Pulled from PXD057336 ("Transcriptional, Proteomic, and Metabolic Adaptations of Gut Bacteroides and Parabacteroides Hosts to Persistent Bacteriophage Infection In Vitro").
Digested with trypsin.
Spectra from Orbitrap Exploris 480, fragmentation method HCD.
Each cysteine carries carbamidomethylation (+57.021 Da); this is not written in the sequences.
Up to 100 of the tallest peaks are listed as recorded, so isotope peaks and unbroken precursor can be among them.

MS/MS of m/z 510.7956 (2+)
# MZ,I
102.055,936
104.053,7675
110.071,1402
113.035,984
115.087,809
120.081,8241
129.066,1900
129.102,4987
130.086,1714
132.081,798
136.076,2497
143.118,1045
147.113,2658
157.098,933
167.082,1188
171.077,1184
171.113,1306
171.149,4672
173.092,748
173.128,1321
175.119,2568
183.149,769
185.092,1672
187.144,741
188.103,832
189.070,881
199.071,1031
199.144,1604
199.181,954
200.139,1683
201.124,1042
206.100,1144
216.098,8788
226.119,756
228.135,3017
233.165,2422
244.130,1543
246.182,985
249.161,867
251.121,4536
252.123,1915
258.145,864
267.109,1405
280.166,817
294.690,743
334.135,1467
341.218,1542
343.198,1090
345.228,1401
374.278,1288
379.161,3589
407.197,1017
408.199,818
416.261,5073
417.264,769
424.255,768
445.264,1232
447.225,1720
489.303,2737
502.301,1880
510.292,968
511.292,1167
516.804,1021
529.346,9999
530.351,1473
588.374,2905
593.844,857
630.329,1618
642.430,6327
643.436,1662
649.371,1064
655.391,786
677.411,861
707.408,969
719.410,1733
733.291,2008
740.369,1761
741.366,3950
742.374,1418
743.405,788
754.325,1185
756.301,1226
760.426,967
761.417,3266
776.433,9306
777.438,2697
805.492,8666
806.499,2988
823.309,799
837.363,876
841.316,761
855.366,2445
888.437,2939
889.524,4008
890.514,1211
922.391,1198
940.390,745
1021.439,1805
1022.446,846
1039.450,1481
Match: TNYLLAGLR (firm, 99%)
Modifications: none; Calculated mass: 1019.5764 Da; Bond coverage: 6 of 8; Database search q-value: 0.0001; Observed mass: 1019.577 Da; Residues the ladder does not order: T1-N2, G7-L8
Peaks accounted for: imm Y 136.076 | y1 175.119 | a2 188.103 | b2-NH3 199.071 | b2 216.098 | y3 345.228 | b3 379.161 | y4 416.261 | y4 13C 417.264 | y5 529.346 | y5 13C 530.351 | y6 642.430 | y6 13C 643.436 | y7 805.492 | y7 13C 806.499
Probably mixed in: VVEHECTPSILGMVDKVK/4 at m/z 511.02, with y1 147.113 | b2 199.144 | y2 246.182 | y3 374.278 | y4 489.303 | y5 588.374 | y6 719.410 | y7 776.433 | b7 855.366 | b9 1039.450